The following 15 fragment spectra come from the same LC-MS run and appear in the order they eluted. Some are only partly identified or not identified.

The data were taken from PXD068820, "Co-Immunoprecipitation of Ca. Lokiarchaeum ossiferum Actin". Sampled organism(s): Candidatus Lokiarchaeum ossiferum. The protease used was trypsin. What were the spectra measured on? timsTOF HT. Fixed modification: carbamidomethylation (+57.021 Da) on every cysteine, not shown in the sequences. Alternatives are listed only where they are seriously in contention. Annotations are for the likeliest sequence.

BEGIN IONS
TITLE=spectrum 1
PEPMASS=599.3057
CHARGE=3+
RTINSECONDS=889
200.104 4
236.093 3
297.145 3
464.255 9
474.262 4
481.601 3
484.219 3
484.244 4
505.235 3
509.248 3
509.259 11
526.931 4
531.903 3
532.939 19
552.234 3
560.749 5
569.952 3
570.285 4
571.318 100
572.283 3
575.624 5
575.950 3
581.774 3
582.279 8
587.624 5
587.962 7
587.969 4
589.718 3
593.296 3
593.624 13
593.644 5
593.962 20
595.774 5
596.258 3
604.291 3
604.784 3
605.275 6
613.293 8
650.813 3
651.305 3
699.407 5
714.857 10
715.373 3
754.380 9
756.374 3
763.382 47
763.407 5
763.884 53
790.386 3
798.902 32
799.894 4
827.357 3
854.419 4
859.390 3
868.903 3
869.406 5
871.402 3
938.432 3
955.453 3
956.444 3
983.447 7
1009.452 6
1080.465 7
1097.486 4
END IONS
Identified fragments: no assignments
Interpretation: unknown

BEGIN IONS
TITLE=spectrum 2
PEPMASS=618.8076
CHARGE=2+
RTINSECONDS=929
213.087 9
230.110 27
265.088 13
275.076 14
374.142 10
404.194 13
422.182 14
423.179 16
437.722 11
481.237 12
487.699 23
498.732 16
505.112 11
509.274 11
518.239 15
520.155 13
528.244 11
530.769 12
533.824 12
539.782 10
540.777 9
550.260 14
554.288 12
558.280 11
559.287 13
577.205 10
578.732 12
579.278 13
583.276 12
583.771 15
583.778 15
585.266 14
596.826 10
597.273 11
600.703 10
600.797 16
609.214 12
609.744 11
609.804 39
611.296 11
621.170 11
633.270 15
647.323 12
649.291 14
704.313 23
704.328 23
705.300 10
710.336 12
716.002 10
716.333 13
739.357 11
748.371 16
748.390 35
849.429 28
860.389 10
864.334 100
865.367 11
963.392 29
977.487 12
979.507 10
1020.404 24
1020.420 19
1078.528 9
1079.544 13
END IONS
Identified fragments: no assignments
Interpretation: unassigned

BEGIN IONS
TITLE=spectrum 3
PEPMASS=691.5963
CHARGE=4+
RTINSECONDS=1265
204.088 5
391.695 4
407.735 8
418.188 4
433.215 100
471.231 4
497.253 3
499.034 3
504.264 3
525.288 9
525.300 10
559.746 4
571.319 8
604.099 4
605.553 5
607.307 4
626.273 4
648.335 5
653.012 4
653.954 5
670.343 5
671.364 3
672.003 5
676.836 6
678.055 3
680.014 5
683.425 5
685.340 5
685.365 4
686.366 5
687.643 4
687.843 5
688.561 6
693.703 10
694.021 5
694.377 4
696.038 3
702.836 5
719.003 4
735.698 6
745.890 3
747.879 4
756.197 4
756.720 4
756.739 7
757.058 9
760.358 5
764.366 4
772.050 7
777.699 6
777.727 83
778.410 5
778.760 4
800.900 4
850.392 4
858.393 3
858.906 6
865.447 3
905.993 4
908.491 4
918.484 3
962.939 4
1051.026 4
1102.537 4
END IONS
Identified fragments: no assignments
Interpretation: unidentified

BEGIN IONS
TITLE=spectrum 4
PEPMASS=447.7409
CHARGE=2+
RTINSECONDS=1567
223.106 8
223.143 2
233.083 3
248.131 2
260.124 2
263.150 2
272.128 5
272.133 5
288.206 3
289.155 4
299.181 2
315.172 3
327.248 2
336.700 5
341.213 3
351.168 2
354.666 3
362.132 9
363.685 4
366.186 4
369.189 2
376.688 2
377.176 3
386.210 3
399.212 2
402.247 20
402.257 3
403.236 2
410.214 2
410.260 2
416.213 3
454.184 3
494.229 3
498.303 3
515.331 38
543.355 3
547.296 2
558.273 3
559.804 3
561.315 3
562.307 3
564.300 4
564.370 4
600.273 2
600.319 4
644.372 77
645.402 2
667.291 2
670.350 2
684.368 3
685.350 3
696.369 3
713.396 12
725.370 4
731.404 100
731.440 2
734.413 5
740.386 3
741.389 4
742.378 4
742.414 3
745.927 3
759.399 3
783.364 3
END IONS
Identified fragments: no assignments
Interpretation: unidentified

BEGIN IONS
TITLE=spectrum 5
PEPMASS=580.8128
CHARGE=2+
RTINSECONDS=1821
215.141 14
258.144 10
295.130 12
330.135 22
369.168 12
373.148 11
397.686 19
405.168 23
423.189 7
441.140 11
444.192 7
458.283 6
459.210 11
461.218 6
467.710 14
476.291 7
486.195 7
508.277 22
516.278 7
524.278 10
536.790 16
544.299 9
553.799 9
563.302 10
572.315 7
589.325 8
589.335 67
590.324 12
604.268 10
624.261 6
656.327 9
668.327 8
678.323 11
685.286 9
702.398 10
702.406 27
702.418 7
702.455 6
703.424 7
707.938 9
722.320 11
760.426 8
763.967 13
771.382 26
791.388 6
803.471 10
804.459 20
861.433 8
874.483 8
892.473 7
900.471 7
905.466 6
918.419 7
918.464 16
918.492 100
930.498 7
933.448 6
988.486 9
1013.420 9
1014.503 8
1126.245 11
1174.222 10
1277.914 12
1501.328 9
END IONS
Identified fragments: y5+ 589.335; y6+ 702.418; y7+ 803.471; y8+ 918.492; b4+ 459.210; b9+ 1014.503; y8-H2O+ 900.471; b6-H2O+ 668.327; a2+ 215.141
Interpretation: EIDTLNSQIK [90%]
Precursor mass error: +2.2 ppm
Intensity explained: 28%
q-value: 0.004
Protein match: Chromosome partition protein Smc (NEF87_002810, A0ABY6HSP0)
Residues: 83-92
Order not fixed by the main ion series: E1-I2, N6-I9

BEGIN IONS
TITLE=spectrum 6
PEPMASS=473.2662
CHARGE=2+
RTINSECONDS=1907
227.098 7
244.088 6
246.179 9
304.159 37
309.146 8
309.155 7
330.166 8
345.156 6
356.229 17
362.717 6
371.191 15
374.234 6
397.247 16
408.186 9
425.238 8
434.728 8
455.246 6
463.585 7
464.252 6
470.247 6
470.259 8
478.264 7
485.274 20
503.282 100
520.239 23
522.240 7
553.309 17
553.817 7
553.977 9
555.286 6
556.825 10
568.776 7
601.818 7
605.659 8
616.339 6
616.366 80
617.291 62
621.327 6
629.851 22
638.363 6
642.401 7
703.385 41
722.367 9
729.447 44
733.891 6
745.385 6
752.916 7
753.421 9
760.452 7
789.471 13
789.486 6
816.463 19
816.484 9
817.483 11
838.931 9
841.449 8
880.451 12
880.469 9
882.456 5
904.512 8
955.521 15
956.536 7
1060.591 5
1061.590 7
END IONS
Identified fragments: y2+ 246.179; y3+ 374.234; y4+ 503.282; y5+ 616.366; y6+ 729.447; y7+ 816.484; b3+ 330.166; y4-H2O+ 485.274; y6-H2O++ 356.229; b4-H2O+ 425.238; int. IEQ 371.191; int. IEQV 470.259
Interpretation: ESLIEQVK [95%]
Precursor mass error: -0.0 ppm
Intensity explained: 36%
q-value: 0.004
Protein match: VWFA domain-containing protein (NEF87_002797, A0ABY6HUH9)
Residues: 64-71
Order not fixed by the main ion series: V7-K8
Probably co-isolated: SKGDVFFRPIKPTDER (4+), giving y2+ 304.159; y4+ 520.239; y5+ 617.291; y6+ 745.385; y8+ 955.521

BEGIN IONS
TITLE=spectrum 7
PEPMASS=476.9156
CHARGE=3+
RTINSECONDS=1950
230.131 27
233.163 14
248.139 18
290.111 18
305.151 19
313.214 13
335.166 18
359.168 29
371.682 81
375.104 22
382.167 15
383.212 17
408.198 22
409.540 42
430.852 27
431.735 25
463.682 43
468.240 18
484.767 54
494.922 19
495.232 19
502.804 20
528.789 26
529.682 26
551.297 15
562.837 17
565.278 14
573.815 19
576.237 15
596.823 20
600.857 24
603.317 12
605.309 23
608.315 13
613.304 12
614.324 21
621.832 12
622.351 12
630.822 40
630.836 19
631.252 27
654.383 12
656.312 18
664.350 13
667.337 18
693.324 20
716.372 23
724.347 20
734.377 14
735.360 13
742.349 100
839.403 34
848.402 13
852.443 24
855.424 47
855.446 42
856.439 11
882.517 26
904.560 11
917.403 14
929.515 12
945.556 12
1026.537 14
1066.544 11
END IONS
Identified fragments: y3+ 383.212; y5+ 613.304; y6+ 742.349; y6++ 371.682; y7+ 855.424; y8++ 484.767; y4-NH3+ 495.232; y6-H2O+ 724.347
Interpretation: ANQFLIETEHAR [70%]

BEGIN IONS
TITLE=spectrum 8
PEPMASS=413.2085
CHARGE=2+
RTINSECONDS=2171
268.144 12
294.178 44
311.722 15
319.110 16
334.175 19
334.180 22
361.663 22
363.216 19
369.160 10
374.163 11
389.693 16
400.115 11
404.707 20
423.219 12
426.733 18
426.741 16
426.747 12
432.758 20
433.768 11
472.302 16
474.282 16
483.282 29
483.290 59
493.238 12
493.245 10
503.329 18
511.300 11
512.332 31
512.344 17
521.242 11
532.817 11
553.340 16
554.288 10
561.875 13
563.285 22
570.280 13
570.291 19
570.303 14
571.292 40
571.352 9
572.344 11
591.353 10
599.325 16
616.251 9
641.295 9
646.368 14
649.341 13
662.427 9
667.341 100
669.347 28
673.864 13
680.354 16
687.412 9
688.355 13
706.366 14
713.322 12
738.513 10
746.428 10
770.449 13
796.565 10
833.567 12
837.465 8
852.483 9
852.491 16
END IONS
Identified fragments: y2+ 294.178; y3+ 423.219; y4+ 570.291; y5+ 667.341; y5++ 334.175; y5-H2O+ 649.341
Interpretation: ASPFEFK [70%]

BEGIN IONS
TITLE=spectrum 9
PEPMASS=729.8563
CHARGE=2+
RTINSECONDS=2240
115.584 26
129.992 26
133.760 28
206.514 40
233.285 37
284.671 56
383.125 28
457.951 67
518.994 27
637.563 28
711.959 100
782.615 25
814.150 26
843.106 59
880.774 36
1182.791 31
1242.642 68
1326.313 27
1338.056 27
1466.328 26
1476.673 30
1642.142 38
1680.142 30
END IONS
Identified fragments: no assignments
Interpretation: unidentified

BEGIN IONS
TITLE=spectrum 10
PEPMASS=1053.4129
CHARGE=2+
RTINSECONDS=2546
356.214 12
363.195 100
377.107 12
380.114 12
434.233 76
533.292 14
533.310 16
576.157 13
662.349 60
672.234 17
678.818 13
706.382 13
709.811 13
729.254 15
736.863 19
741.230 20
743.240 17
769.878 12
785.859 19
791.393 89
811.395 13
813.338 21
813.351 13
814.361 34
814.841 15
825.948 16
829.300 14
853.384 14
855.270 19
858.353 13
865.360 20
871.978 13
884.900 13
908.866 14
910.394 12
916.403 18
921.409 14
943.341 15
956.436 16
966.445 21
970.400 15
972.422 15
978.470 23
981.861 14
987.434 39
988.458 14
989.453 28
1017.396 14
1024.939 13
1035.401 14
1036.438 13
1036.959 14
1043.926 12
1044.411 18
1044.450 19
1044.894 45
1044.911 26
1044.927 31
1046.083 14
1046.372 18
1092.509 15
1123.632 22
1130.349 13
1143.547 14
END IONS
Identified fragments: y3+ 363.195; y4+ 434.233; y5+ 533.310; y6+ 662.349; y7+ 791.393; y14++ 865.360; y15++ 908.866; b3+ 377.107; b6+ 741.230; b7+ 855.270; b5-H2O+ 576.157; prec-H2O++ 1044.411; prec-NH3++ 1044.894; prec-H2O++ isotope 1044.911
Interpretation: CESCGFNCNWEEVASTR [90%]
Precursor mass error: +3.6 ppm
Intensity explained: 39%
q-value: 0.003
Protein match: DUF1059 domain-containing protein (NEF87_003679, A0ABY6HV49)
Residues: 7-23
Order not fixed by the main ion series: C1-E2, C4-F6, C8-W10, S15-R17

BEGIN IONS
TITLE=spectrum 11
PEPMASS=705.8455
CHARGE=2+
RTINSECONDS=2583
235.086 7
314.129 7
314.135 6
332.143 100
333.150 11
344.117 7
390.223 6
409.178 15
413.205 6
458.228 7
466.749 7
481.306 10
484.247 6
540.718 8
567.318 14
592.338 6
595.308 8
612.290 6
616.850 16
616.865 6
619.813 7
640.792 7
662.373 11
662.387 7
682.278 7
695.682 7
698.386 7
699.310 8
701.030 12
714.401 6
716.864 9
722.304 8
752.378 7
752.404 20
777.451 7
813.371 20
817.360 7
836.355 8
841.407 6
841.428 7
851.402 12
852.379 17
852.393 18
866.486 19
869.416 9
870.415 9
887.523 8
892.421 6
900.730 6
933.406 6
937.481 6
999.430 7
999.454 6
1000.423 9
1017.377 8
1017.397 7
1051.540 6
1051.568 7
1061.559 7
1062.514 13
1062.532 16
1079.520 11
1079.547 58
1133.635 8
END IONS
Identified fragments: y3+ 332.143; y8+ 841.407; b9+ 869.416; b11+ 1079.547; y3-H2O+ 314.135; y6-H2O+ 595.308; b9-H2O+ 851.402; b9-NH3+ 852.379; b11-NH3+ 1062.514; b9+ isotope 870.415
Interpretation: GLGLDNNNAPIPTD [60%]

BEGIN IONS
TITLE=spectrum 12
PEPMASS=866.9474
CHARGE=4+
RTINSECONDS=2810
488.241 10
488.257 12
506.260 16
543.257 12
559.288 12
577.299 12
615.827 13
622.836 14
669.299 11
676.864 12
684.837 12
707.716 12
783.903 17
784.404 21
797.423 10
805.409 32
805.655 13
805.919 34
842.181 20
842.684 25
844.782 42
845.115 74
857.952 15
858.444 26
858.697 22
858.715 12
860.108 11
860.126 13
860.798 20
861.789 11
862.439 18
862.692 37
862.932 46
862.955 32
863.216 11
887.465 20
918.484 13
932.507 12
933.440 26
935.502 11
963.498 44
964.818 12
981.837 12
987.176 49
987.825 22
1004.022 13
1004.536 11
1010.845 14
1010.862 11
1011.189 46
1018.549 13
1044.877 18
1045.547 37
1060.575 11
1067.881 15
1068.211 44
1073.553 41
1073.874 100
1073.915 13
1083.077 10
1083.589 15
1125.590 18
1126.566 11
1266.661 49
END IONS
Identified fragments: y17++ 935.502; y18++ 1004.022; y19++ 1060.575; y23++ 1266.661; y23+++ 844.782; y24+++ 887.465; y26+++ 963.498; y27+++ 987.176; y28+++ 1010.845; y30+++ 1073.553; y30++++ 805.409; y31++++ 842.181; b5+ 506.260; b6+ 577.299; b9+ 933.440; b5-H2O+ 488.257; b6-H2O+ 559.288; prec-H2O++++ 862.439; prec-NH3++++ 862.692; y30++++ isotope 805.655; y23+++ isotope 845.115
Interpretation: VFSTAANNQPSVEIHVLQGERPMAQDNITLGK [80%]

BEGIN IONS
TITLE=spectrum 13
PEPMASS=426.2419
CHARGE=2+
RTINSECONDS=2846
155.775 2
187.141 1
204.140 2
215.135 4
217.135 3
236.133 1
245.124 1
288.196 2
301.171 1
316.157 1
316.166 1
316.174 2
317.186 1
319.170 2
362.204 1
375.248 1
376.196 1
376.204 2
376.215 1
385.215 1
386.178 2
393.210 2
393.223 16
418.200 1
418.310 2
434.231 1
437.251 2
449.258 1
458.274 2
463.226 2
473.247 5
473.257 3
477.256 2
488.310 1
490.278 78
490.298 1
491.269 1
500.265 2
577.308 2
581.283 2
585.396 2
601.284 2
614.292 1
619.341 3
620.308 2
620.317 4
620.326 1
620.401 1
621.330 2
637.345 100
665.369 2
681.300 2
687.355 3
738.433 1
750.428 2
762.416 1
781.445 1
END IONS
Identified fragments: no assignments
Interpretation: none found

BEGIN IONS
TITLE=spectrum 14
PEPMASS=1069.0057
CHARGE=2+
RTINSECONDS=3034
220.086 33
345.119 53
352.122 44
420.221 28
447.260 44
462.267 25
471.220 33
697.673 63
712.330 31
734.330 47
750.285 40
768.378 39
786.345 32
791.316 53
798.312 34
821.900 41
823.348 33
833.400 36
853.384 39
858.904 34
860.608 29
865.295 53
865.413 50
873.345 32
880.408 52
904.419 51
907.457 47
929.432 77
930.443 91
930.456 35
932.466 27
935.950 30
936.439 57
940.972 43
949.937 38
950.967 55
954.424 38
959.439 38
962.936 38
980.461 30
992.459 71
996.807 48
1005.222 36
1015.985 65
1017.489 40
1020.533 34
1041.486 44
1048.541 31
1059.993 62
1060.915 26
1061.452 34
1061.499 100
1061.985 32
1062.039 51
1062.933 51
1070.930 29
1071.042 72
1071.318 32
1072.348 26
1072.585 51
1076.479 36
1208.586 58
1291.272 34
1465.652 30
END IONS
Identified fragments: no assignments
Interpretation: unidentified

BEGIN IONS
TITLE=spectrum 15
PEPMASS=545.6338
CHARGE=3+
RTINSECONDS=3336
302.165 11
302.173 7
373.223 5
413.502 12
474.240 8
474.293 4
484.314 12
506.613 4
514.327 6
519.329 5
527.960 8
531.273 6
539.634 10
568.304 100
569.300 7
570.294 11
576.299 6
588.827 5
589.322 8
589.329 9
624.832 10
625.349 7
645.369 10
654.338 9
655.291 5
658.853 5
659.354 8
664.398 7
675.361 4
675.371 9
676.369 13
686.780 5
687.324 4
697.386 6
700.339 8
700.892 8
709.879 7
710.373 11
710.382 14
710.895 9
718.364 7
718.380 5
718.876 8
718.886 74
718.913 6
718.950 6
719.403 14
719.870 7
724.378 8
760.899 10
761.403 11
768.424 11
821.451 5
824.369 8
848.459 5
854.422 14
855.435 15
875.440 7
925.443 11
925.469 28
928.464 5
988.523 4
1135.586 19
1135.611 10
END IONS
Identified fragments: no assignments
Interpretation: not identified